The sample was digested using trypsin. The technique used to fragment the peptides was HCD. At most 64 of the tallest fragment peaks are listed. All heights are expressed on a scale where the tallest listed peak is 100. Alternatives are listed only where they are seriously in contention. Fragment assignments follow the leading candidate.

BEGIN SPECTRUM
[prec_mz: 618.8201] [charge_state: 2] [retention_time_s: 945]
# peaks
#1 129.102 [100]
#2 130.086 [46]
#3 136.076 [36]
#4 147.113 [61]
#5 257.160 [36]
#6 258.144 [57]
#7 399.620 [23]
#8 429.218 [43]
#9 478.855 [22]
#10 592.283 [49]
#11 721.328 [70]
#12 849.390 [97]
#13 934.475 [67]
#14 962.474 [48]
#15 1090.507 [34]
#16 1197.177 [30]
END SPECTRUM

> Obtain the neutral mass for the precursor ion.
1235.626 Da, found by subtracting 1.00728 from the m/z and multiplying the difference by 2.

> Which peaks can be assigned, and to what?
y1 at 147.113, b4 at 429.218, b5 at 592.283, b6 at 721.328, b7 at 849.390, b8 at 962.474, b9 at 1090.507, y1-H2O at 129.102, y1-NH3 at 130.086, y2-H2O at 257.160, y2-NH3 at 258.144, a8 at 934.475, imm(Y) at 136.076

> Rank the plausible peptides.
RSNAYEQLQK [near certain]